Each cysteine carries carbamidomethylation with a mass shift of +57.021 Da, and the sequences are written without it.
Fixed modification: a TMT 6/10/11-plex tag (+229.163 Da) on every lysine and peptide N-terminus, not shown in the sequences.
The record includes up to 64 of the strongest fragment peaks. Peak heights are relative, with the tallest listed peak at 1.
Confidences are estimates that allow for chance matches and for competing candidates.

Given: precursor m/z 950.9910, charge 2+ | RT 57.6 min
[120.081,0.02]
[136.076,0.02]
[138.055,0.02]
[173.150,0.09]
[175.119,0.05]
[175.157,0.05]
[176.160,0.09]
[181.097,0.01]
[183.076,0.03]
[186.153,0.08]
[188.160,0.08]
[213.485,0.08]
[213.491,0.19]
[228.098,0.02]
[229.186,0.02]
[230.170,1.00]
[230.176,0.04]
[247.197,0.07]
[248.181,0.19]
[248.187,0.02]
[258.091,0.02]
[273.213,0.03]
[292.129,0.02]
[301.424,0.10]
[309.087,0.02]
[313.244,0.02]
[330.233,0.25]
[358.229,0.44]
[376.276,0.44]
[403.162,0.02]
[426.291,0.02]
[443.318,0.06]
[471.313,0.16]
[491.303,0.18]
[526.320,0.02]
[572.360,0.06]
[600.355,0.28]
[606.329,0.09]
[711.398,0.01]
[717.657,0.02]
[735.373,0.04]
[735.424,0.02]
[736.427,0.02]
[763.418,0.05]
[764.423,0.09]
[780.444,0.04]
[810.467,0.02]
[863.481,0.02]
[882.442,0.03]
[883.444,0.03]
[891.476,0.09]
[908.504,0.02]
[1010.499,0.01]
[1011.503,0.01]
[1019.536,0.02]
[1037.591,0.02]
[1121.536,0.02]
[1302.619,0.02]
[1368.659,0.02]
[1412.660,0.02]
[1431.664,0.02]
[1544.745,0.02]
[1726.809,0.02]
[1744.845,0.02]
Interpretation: QLEYQQFEDDK [confident, 99%]
Chemical formula: C79[13C]8H131N17[15N]2O28; Monoisotopic mass: 1899.9620 Da; Error: +2.9 ppm; Intensity explained: 67%; Backbone bonds with an ion: 10 of 10; Order not fixed by the main ion series: none
Annotation:
mz,ion
120.081,imm. F
136.076,imm. Y
230.170,whole tag
292.129,int. YQ
330.233,a1
358.229,b1
376.276,y1
443.318,a2
471.313,b2
491.303,y2
572.360,a3
600.355,b3
606.329,y3
735.373,y4
735.424,a4
763.418,b4
863.481,a5
882.442,y5
883.444,y5 M+1
891.476,b5
1010.499,y6
1011.503,y6 M+1
1019.536,b6
1121.536,y7-17
1412.660,y9-18

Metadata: Source organism: Mus musculus. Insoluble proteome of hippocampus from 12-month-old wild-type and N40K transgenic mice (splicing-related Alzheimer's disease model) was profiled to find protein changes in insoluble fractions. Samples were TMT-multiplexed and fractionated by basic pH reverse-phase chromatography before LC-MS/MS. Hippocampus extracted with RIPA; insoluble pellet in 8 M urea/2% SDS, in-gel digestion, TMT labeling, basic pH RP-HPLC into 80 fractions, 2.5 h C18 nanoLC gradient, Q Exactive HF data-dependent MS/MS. Recorded for this sample: run type: fraction series; material: hippocampus; time: 12 months of age; extract: RIPA-insoluble fraction (8 M urea, 2% SDS); tmt mix: wild type and N40K transgenic; fraction: 28. Digest: trypsin. Acquired on Q Exactive HF with HCD.